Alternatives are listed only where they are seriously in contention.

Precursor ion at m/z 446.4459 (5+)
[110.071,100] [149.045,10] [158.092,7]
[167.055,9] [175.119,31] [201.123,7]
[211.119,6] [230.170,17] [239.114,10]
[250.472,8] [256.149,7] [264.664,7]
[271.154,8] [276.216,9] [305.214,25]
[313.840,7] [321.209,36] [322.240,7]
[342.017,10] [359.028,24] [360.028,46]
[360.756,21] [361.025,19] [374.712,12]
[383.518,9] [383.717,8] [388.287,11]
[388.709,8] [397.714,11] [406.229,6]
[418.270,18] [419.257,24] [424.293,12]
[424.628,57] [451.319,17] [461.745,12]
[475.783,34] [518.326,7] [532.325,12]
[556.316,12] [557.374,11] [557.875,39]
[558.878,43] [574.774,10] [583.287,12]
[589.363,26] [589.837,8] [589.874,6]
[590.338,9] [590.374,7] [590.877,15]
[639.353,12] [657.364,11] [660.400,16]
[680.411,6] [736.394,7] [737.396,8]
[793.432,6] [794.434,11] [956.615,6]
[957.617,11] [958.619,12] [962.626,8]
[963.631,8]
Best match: [TMTpro]-NHTHQQDIDDLK[TMTpro]R
How sure: confident
PTMs: a TMTpro tag on the N-terminus and a TMTpro tag on K12; Matched intensity: 37%; Bonds covered: 11 of 12; Protein: Protein max (MAX, P61244); Organism: Homo sapiens; Neutral mass: 2227.193 Da
What each peak is: Imm-H (110.071), y1-NH3 (158.092), y1 (175.119), intact tag (305.214), y3++ (360.756), b4-H2O++ (388.709), b4++ (397.714), y4++ (418.270), b1 (419.257), b5++ (461.745), y5++ (475.783), y6++ (532.325), b2 (556.316), b7-NH3++ (574.774), b7++ (583.287), y7++ (589.837), y7++ isotope (590.338), b3-H2O (639.353), b3 (657.364)

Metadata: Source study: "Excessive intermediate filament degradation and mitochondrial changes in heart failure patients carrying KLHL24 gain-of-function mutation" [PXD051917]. Biological source: Homo sapiens. Cardiomyocytes were lysed in SDS, reduced, alkylated, digested with trypsin, labelled with TMTpro, pooled and split into 20 high-pH fractions. FFPE heart tissue was digested label-free. Both were run on nanoLC C18 with Orbitrap Exploris 480 DDA. Protease for the digest: trypsin. Acquired on Orbitrap Exploris 480 with HCD.